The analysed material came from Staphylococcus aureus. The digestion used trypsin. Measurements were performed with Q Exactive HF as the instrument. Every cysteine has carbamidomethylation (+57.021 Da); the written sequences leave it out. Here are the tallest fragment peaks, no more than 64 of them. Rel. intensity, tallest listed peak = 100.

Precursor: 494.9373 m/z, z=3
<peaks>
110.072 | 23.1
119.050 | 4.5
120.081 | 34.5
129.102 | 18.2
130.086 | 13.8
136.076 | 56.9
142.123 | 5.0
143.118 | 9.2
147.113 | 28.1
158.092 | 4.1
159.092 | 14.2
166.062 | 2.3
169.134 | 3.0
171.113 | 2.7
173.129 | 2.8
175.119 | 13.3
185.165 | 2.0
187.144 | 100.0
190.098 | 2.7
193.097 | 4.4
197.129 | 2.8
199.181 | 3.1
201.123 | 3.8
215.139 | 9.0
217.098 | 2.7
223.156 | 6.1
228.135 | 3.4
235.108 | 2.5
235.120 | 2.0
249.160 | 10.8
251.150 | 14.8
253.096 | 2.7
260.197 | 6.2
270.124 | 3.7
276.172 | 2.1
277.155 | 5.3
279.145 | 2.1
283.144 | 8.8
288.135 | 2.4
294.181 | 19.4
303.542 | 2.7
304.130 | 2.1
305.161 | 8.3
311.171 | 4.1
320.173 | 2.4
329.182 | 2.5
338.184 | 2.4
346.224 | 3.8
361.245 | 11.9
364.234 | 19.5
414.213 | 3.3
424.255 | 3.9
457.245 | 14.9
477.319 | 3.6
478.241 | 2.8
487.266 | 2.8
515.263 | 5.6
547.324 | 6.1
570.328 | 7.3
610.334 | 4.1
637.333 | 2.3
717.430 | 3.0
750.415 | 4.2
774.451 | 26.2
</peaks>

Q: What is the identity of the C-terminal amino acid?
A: K (lysine).

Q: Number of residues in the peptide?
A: A total of 12 residues.

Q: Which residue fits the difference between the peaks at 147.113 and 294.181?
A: The difference is 147.068, which corresponds to phenylalanine (F), residue mass 147.068.

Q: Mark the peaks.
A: 147.113 (y1), 294.181 (y2), 457.245 (y3), 570.328 (y4), 364.234 (b3), 477.319 (b4), 750.415 (b7), 129.102 (y1-H2O), 130.086 (y1-NH3), 276.172 (y2-H2O), 277.155 (y2-NH3), 346.224 (b3-H2O), 199.181 (a2), 320.173 (internal HLS-H2O), 338.184 (internal HLS), 110.072 (H immonium), 120.081 (F immonium), 136.076 (Y immonium)

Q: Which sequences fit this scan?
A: LIHLSEGYIYFK, 0.99
Probably mixed in: TLGGIWTLK, 2+, precursor 494.79. Ions: 215.139 (b2), 260.197 (y2), 329.182 (b4), 361.245 (y3), 547.324 (y4), 717.430 (y6), 774.451 (y7)